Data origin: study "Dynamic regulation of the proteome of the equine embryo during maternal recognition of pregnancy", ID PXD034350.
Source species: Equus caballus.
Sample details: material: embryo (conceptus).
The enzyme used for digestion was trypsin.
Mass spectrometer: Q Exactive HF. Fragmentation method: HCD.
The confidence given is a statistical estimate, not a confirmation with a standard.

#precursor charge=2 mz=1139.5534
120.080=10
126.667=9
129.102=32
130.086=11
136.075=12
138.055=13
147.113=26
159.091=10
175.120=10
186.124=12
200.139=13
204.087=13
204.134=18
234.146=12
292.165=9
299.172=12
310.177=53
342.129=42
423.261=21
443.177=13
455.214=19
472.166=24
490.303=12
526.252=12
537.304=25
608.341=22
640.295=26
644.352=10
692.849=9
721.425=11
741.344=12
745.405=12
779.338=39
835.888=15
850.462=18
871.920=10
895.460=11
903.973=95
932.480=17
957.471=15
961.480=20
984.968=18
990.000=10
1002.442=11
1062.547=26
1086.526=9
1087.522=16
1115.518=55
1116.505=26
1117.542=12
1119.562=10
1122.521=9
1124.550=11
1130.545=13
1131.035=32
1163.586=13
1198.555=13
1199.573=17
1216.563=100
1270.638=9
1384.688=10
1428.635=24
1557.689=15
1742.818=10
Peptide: SPDD[Carbamidomethyl]PNRYITPDELANLYK [0.40]; else SPD[Carbamidomethyl]DPNRYITPDELANLYK [0.20]; else [Carbamidomethyl]-SPDDPNRYITPDELANLYK [0.15]; else other [0.25]
Positional isomers that this scan does not fully resolve.
Neutral mass: 2277.092 Da
Peak assignments, taking the likeliest candidate:
120.080=10 (?)
126.667=9 (?)
129.102=32 (y1-H2O)
130.086=11 (y1-NH3)
136.075=12 (immonium Y)
138.055=13 (?)
147.113=26 (y1)
159.091=10 (?)
175.120=10 (?)
186.124=12 (?)
200.139=13 (?)
204.087=13 (?)
204.134=18 (?)
234.146=12 (?)
292.165=9 (y2-H2O)
299.172=12 (LAN internal)
310.177=53 (y2)
342.129=42 (PDE internal)
423.261=21 (y3)
443.177=13 (TPDE internal)
455.214=19 (PDEL internal)
472.166=24 (b4)
490.303=12 (?)
526.252=12 (PDELA internal)
537.304=25 (y4)
608.341=22 (y5)
640.295=26 (PDELAN internal)
644.352=10 (PNRYI internal)
692.849=9 (?)
721.425=11 (y6)
741.344=12 (?)
745.405=12 (PNRYIT internal)
779.338=39 (b13^2)
835.888=15 (b14^2)
850.462=18 (y7)
871.920=10 (?)
895.460=11 (y15-NH3^2)
903.973=95 (y15^2)
932.480=17 (?)
957.471=15 (?)
961.480=20 (?)
984.968=18 (b17^2)
990.000=10 (y16^2)
1002.442=11 (?)
1062.547=26 (y9)
1086.526=9 (?)
1087.522=16 (y18-NH3^2)
1115.518=55 (b9)
1116.505=26 (?)
1117.542=12 (?)
1119.562=10 (?)
1122.521=9 (?)
1124.550=11 (?)
1130.545=13 (precursor-H2O^2)
1131.035=32 (precursor-NH3^2)
1163.586=13 (y10)
1198.555=13 (b10-H2O)
1199.573=17 (?)
1216.563=100 (b10)
1270.638=9 (?)
1384.688=10 (?)
1428.635=24 (b12)
1557.689=15 (b13)
1742.818=10 (?)